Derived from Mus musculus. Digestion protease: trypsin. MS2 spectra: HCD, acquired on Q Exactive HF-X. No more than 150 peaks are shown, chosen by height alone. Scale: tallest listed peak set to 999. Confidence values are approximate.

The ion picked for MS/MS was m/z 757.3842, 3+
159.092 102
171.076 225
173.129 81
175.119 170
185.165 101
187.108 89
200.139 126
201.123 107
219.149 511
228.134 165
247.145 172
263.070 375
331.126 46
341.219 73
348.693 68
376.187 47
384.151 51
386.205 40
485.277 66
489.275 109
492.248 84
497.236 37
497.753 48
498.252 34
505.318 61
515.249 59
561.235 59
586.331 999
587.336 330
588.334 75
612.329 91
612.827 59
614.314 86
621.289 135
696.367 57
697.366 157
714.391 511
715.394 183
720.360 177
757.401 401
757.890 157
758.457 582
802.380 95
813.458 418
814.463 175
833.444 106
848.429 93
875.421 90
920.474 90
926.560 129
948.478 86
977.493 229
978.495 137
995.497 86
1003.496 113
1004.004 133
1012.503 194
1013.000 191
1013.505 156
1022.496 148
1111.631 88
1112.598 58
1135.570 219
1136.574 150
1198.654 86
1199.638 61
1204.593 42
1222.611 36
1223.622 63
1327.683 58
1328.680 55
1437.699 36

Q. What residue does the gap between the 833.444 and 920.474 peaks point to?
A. gap=87.030; residue=serine (S); residue mass=87.032

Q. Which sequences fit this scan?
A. FVEVERDFLSAGSLVECLEK
Match probability: 99%
Lower-ranked matches: none

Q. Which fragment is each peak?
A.
492.248 → y4
621.289 → y5
720.360 → y6
833.444 → y7
920.474 → y8
977.493 → y9
1012.503 → y18 2+
247.145 → b2
376.187 → b3
875.421 → b7
1022.496 → b8
1135.570 → b9
1222.611 → b10
1437.699 → b13
1003.496 → y18-H2O 2+
1204.593 → b10-H2O
219.149 → a2
978.495 → y9 M+1
1004.004 → y18-H2O 2+ M+1
1013.000 → y18 2+ M+1
1013.505 → y18 2+ M+2
1136.574 → b9 M+1